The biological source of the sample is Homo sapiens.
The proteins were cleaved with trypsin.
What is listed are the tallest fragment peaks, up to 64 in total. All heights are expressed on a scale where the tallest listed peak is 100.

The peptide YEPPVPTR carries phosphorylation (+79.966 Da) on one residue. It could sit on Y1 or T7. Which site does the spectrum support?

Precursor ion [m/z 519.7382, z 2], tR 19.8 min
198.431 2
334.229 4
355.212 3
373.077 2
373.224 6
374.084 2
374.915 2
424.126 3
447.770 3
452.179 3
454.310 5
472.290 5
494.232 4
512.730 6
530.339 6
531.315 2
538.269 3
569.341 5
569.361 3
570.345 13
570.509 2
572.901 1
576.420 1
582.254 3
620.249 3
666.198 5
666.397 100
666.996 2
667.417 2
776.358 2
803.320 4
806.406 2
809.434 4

Supporting ion data: y3 at 373.224, y4 at 472.290 and y6 at 666.397. Fit: Y1, not T7. Result: site Y1, Y[Phospho]EPPVPTR.

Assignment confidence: 99%
Fragment matches:
666.397 → y6
373.224 → y3
472.290 → y4
569.341 → y5
355.212 → y3-H2O
373.077 → b2